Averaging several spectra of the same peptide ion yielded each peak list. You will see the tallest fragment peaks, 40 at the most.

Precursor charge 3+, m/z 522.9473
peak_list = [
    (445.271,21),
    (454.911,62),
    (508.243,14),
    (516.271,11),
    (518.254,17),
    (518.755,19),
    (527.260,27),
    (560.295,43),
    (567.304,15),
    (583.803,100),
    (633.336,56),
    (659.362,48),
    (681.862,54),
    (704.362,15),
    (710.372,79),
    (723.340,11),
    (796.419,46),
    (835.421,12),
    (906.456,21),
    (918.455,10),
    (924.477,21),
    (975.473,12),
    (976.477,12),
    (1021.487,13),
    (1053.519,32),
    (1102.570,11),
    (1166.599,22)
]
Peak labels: 445.271 y(4)+, 454.911 y(12)+++, 508.243 IEQH internal, 518.254 y(9)-H2O++, 518.755 y(9)-H2O++ isotope, 527.260 y(9)++, 560.295 y(5)+, 567.304 PVIEQ internal, 583.803 y(10)++, 633.336 y(11)++, 659.362 y(6)+, 681.862 y(12)++, 704.362 PVIEQH internal, 710.372 y(13)++, 796.419 y(7)+, 924.477 y(8)+, 1053.519 y(9)+, 1166.599 y(10)+
Best candidate: FGPVIEQHVDLANK [very high]
Modified residues: none | Molecular formula: C71H111N19O21 | Theoretical neutral mass: 1565.8202 Da | Intensity explained: 86% | Backbone bonds with an ion: 10 of 13

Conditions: Source species: Zea mays. The fragments were produced by CID.